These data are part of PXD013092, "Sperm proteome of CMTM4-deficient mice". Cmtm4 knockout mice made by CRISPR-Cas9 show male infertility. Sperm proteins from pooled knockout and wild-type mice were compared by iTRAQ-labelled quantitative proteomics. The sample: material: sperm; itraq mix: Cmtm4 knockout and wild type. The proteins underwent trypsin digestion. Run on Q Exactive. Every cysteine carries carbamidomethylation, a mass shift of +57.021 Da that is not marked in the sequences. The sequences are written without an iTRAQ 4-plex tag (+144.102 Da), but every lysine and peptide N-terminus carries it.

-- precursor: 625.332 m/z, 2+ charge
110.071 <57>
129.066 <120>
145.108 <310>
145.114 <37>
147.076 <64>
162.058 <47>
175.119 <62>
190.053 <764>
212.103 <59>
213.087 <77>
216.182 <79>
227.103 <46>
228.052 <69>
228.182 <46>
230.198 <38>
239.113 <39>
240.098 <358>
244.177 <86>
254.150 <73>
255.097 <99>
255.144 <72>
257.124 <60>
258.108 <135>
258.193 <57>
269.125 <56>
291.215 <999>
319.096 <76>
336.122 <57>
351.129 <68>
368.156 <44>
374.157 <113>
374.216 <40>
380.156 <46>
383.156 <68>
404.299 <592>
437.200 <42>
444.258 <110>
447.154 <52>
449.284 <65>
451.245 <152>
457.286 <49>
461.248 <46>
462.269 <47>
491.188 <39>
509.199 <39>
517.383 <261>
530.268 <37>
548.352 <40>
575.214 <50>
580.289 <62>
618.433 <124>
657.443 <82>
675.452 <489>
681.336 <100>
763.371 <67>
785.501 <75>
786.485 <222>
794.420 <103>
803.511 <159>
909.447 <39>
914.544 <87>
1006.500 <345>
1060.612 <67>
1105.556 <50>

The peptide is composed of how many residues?
8 residues in total.

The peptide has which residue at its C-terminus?
Lysine, i.e. K.

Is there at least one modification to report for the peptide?
No, there is none to report.

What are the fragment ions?
291.215,y1 +K
451.245,y2 +C
580.289,y3 +E
681.336,y4 +T
794.420,y5 +I
909.447,y6 +D
1006.500,y7 +P
244.177,b1 +V
216.182,a1
145.108,whole tag

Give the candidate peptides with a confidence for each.
VPDITECK
Estimated confidence: 90%

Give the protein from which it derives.
NADH dehydrogenase [ubiquinone] 1 beta subcomplex subunit 10 (Ndufb10, Q9DCS9), residues 71 to 78.